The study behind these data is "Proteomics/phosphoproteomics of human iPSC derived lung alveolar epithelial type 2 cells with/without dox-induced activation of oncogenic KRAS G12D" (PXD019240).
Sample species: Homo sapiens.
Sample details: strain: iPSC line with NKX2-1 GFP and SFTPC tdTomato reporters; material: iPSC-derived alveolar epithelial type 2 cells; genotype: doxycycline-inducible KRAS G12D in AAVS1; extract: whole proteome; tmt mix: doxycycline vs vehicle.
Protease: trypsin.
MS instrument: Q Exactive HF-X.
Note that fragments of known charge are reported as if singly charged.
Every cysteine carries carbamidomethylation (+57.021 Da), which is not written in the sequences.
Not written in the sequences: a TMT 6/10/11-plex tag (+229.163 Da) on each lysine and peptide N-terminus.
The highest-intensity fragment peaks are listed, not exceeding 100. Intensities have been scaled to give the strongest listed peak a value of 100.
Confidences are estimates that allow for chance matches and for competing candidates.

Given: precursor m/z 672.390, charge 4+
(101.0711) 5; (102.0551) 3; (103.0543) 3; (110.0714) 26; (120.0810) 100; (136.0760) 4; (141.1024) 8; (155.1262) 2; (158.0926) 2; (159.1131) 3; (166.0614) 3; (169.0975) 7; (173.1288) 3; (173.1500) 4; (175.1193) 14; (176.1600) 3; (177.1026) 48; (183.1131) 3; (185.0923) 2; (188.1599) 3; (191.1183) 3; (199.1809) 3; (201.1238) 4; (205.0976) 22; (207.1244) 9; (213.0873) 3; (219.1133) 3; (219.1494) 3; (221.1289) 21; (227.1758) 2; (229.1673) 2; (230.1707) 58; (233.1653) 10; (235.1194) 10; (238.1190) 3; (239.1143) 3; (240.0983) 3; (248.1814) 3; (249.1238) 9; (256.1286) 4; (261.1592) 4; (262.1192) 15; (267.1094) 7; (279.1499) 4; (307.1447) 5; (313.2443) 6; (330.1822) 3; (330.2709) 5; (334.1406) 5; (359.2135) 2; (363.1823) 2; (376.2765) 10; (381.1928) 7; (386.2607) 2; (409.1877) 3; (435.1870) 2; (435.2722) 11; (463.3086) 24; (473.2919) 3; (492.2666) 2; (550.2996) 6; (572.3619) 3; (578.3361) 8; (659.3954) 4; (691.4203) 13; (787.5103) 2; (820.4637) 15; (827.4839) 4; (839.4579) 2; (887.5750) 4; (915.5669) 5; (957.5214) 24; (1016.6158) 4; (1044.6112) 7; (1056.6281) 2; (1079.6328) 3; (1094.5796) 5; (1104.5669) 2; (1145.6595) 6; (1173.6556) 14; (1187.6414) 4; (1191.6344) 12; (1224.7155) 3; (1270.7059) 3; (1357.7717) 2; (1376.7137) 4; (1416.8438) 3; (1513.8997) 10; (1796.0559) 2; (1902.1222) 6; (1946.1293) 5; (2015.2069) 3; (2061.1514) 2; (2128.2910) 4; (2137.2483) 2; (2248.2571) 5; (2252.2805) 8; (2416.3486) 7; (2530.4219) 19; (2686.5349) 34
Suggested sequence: EKAQEEPPAKLLDDLFR
Estimated confidence: high
Molecular formula: C113[13C]12H203N26[15N]3O35
Monoisotopic mass: 2685.5310 Da
Intensity explained: 38%
Cleavages seen: 10 of 16
Species: Homo sapiens
Measured neutral mass: 2685.531 Da
Marked peaks:
101.0711 Q immonium
102.0551 E immonium
120.0810 F immonium
158.0926 y_1-NH3
175.1193 y_1
230.1707 whole tag
359.2135 b_1
381.1928 y_6-NH3 2+
435.2722 y_3
550.2996 y_4
787.5103 b_3
887.5750 a_4
915.5669 b_4
1016.6158 a_5
1044.6112 b_5
1145.6595 a_6
1173.6556 b_6
1270.7059 b_7
1416.8438 y_10
1513.8997 y_11
1796.0559 b_10
2137.2483 b_13
2252.2805 b_14
2686.5349 precursor